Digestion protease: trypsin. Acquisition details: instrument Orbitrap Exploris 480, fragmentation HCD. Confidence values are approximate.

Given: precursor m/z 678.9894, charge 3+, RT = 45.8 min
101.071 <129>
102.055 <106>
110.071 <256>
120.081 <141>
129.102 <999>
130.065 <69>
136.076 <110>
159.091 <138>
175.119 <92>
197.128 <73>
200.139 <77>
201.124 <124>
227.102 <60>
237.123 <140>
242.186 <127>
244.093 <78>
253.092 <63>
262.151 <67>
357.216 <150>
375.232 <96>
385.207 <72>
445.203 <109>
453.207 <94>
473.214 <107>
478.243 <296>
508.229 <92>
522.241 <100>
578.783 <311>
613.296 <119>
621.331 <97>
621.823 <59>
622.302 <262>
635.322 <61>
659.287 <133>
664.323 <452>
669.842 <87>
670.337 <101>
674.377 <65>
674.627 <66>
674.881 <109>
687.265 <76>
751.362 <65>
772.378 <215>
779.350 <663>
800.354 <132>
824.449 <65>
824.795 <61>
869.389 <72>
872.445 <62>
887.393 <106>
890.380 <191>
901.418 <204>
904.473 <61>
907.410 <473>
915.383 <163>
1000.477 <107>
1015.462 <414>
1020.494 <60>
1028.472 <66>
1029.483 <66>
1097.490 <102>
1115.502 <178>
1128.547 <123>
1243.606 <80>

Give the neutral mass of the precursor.
The expression (m/z − 1.00728) × 3 evaluates to 2033.946 Da.

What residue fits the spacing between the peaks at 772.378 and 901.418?
The spacing of 129.040 matches glutamate (E), whose residue mass is 129.043.

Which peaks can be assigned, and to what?
ion	m/z
y1 +R	175.119
y2 +S	262.151
y3 +I	375.232
y4 +C	478.243
y5 +W	664.323
y6 +D	779.350
y7 +Q	907.410
y8 +I	1020.494
b4	473.214
b5 +W	659.287
b6 +L	772.378
b7 +E	901.418
b8 +N	1015.462
b8^2	508.229
b9 +I	1128.547
y7-17	890.380
y7-18^2	445.203
a2	237.123
internal IS	201.124
internal EN	244.093
immonium Q	101.071
immonium E	102.055
immonium H	110.071
immonium Y	136.076
immonium W	159.091

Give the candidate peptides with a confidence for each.
TYAHWLENIQDWCISR
Match probability: 0.99
Alternatives: none

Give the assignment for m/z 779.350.
m/z 779.350 = y6; the last 6 residues (DWCISR), charge 1+.

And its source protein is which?
Valine--tRNA ligase (valS, B2UMS7), residues 391 to 406.

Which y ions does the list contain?
y1, y2, y3, y4, y5, y6, y7 and y8.